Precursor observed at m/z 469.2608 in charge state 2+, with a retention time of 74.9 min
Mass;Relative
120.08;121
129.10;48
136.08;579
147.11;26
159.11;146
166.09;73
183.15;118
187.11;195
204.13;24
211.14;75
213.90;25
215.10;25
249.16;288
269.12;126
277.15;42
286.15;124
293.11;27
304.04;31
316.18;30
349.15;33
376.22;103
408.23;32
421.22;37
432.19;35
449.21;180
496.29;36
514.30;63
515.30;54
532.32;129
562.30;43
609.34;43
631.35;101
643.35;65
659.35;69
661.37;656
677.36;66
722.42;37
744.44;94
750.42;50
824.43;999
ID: IYERPIF
Estimated confidence: 0.99
Modifications: none
Formula: C46H68N10O11
Error: +0.2 ppm
Backbone bonds with an ion: 6 of 6
Taxon: Helicobacter cinaedi
Neutral mass: 936.507 Da
Residues the ladder does not order: none
Fragment annotation: 166.09 y1, 376.22 y3, 532.32 y4, 661.37 y5, 824.43 y6, 277.15 b2, 562.30 b4, 659.35 b5, 515.30 y4-NH3, 643.35 y5-H2O, 249.16 a2, 631.35 a5, 183.15 internal PI-CO, 211.14 internal PI, 286.15 internal ER, 293.11 internal YE, 449.21 internal YER, 496.29 internal ERPI, 120.08 imm F, 136.08 imm Y

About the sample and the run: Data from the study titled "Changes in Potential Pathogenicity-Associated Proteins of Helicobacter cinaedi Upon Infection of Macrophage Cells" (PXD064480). This one is from Helicobacter cinaedi CCUG 18818 = ATCC BAA-847. The sample: strain: ATCC BAA-847. Proteins were subjected to digestion with trypsin. The mass spectrometer was Q Exactive HF.